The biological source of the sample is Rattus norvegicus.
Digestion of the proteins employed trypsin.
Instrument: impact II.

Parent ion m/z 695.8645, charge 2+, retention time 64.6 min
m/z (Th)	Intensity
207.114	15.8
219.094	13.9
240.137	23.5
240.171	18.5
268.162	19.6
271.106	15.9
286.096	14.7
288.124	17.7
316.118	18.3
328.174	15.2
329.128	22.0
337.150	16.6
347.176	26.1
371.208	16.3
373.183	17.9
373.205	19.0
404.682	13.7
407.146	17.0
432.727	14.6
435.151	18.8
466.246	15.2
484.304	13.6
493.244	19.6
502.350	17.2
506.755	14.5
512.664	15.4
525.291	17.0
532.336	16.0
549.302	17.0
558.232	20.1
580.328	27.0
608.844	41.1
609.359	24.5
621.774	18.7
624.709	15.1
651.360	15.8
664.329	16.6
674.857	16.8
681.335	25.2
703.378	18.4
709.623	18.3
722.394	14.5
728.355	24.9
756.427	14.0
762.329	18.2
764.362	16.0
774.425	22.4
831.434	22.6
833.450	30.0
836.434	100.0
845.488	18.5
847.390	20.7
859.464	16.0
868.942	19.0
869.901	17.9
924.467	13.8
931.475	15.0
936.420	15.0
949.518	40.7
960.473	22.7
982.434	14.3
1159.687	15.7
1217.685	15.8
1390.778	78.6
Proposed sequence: (carb)-MGPLINAPHLER
How sure: 90%
Runners-up: n/a
Mods: carbamylation on the N-terminus | Elemental formula: C60H99N19O17S | Precursor error: -3.1 ppm | Matched intensity: 19% | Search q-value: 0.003 | Protein's organism: Rattus norvegicus
Fragment annotation: y7 (836.43) | y11++ (608.84) | y8 (949.52) | y10++ (580.33) | b3 (329.13) | y5 (651.36) | y6 (722.39)